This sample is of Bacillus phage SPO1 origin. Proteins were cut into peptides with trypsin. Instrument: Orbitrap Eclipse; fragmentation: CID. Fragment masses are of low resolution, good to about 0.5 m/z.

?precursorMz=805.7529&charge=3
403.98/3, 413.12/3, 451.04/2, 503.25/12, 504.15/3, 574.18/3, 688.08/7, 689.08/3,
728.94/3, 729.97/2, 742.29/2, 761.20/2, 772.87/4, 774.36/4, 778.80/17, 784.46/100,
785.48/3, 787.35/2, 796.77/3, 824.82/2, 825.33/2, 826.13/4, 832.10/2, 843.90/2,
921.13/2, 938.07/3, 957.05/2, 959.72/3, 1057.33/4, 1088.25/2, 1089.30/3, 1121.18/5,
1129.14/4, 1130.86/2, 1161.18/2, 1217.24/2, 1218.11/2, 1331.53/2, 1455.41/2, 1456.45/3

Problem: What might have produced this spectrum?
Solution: (tmtpro)-VVPETEEEIM(ox)LHNTAVQR
Probability: 99%
Other contenders: -

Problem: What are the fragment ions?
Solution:
403.98,b1
413.12,y7²⁺
503.25,b2
504.15,b2+i
574.18,y5
688.08,y6
689.08,y6+i
784.46,y13-H2O²⁺
825.33,y7
843.90,y14²⁺
938.07,y8
957.05,y16²⁺
1088.25,b7
1217.24,b8
1218.11,b8+i
1456.45,y12